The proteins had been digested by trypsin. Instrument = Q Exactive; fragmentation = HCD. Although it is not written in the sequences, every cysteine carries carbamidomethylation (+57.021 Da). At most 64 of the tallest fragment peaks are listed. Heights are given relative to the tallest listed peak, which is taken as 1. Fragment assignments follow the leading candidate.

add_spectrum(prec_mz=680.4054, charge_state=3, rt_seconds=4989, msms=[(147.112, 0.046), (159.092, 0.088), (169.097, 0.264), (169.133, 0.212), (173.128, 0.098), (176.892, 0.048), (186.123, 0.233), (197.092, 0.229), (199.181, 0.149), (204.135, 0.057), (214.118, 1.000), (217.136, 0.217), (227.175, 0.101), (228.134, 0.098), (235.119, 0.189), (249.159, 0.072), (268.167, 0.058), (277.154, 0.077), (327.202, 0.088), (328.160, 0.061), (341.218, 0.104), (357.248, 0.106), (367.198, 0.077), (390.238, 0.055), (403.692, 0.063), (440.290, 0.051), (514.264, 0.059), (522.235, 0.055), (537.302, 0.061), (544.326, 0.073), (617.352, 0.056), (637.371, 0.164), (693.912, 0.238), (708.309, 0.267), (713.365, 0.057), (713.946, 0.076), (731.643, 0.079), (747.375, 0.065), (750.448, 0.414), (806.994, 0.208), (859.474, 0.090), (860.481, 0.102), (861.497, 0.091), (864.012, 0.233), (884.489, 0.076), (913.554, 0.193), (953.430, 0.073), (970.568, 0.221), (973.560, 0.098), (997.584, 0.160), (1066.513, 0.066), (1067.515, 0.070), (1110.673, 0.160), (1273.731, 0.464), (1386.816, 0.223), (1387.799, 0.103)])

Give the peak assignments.
147.112 y1 +K, 204.135 y2 +G, 367.198 y3 +Y, 514.264 y4 +F, 884.489 y7 +NKK, 997.584 y8 +L, 1110.673 y9 +L, 1273.731 y10 +Y, 637.371 y10++, 1386.816 y11 +I, 693.912 y11++, 750.448 y12++ +L, 806.994 y13++ +L, 864.012 y14++ +N, 913.554 y15++ +V, 970.568 y16++ +N, 214.118 b2 +VN, 197.092 b2-NH3, 186.123 a2, 199.181 internal LL-CO, 227.175 internal LL, 228.134 internal NL, 249.159 internal IY-CO, 277.154 internal IY, 327.202 internal VNL, 328.160 internal NVN, 341.218 internal NLL, 390.238 internal LIY, 440.290 internal VNLL

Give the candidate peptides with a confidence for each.
VNVNLLIYLLNKKFYGK (0.99)
Likely also present: HPASEWPFLIISDHFLK [z=3] - 235.119 b2, 522.235 b5, 544.326 y4, 708.309 b6, 859.474 y7